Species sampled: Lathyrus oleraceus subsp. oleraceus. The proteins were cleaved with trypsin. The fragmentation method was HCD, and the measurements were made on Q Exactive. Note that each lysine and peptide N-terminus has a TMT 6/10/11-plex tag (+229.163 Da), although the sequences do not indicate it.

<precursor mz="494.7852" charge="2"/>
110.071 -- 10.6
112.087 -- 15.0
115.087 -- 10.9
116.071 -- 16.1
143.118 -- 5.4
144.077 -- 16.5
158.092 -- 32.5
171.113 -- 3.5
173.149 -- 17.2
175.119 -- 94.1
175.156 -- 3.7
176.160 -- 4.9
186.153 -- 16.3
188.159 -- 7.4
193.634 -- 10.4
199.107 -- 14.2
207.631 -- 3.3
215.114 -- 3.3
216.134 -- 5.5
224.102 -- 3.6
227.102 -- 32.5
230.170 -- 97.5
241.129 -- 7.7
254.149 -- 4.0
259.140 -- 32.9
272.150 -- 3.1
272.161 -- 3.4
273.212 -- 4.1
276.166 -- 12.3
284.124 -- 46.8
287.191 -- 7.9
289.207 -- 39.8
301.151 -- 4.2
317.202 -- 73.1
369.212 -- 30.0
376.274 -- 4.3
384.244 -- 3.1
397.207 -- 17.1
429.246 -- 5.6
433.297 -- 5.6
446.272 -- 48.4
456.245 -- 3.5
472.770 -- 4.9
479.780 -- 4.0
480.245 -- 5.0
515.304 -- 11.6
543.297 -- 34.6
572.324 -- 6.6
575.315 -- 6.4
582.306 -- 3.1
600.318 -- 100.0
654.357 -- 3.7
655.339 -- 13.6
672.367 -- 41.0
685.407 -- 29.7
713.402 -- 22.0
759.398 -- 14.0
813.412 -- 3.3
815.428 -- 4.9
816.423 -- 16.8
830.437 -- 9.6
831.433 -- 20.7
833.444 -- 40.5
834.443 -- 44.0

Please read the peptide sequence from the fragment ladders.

In neutral form, the 2+ precursor at m/z 494.7852 has a mass of 987.556 Da.

The y series goes from the C-terminus, and its starting value is water plus a proton (19.018):
y1 175.119: +156.101 = R
y2 276.166: +101.047 = T
y4 446.272: +170.106 = perhaps A + V, or G + L/I (order unknown)
y5 575.315: +129.043 = E
y6 672.367: +97.052 = P
Interval from the last y ion to the full peptide (MH+): 316.20 = S with the terminal +229.16

b ions: N-terminus first, starting mass one proton (1.007):
b1 317.202: +316.195 = S with the terminal +229.16
b3 543.297: +226.095 = perhaps E + P (order unknown)
b4 600.318: +57.021 = G
b5 713.402: +113.084 = L/I
Going from the last b ion to the whole peptide (MH+ minus water): 257.15 = perhaps R + T (order unknown)

SPEGITR is the matched peptide, and its calculated mass is 987.555 Da. Telling L from I takes more than these masses.

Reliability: 99%
Interpreted peaks: {"600.318": "b4+", "230.170": "tag ion", "175.119": "y1+", "317.202": "b1+", "446.272": "y4+", "284.124": "int PEG", "672.367": "y6+", "289.207": "a1+", "543.297": "b3+", "259.140": "y2-NH3+", "158.092": "y1-NH3+", "227.102": "int PE", "685.407": "a5+", "713.402": "b5+", "397.207": "int PEGI", "112.087": "immonium R-NH3", "199.107": "int PE-CO", "655.339": "y6-NH3+", "276.166": "y2+", "515.304": "a3+", "572.324": "a4+", "575.315": "y5+", "429.246": "y4-NH3+", "143.118": "int GI-CO", "254.149": "int GIT-H2O", "654.357": "y6-H2O+", "171.113": "int GI", "272.161": "int GIT", "582.306": "b4-H2O+"}